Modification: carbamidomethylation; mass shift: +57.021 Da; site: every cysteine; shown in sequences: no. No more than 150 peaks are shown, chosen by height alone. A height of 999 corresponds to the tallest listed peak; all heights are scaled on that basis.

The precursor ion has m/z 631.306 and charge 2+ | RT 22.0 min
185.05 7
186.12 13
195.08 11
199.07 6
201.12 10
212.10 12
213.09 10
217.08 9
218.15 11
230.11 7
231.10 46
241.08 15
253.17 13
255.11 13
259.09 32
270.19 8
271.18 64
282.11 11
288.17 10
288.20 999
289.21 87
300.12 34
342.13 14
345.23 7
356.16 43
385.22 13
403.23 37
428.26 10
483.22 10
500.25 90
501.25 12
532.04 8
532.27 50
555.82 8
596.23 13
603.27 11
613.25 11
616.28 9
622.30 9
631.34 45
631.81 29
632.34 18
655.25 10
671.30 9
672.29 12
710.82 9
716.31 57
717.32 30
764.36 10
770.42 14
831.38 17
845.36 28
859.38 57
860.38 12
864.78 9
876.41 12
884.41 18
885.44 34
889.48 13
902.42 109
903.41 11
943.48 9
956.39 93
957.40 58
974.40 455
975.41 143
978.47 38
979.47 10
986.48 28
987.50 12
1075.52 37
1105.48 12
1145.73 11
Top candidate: EETDRVEDLR (90%)
Modified residues: none | Formula: C50H84N16O22 | Calculated mass: 1260.5946 Da | Share of listed intensity explained: 74% | Bonds covered: 4 of 9 | Protein match: Dynein heavy chain, cytoplasmic (LMXM_25_0980, E9AXH6) | Taxon: Leishmania mexicana | Precursor neutral mass: 1260.597 Da | Residues whose order the peaks leave open: T3-V6, L9-R10
Annotated peaks: [(288.20, "y2"), (974.40, "b8"), (975.41, "b8 isotope"), (956.39, "b8-H2O"), (500.25, "int(DRVE)"), (289.21, "y2 isotope"), (271.18, "y2-NH3"), (957.40, "b8-H2O isotope"), (859.38, "b7"), (532.27, "y4"), (231.10, "a2"), (403.23, "y3"), (885.44, "y7-NH3"), (259.09, "b2"), (986.48, "y8-NH3"), (831.38, "a7"), (241.08, "b2-H2O"), (342.13, "b3-H2O"), (770.42, "y6-NH3"), (385.22, "y3-H2O"), (501.25, "int(DRVE) isotope"), (860.38, "b7 isotope"), (613.25, "b5-H2O"), (622.30, "precursor-H2O++"), (217.08, "int(TD)"), (270.19, "y2-H2O"), (199.07, "int(TD-H2O)")]

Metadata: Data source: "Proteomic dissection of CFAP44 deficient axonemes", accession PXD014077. Sample organism: Leishmania mexicana MHOM/GT/2001/U1103. Experimental condition: strain: MHOM/GT/2001/U1103 Cas9 T7; material: flagellar skeletons (axonemes) of promastigotes; genotype: parental (Cas9 T7); extract: detergent- and salt-insoluble flagellar skeleton fraction. The digest was prepared with trypsin. For these measurements the instrument was Q Exactive and fragmentation was done by HCD.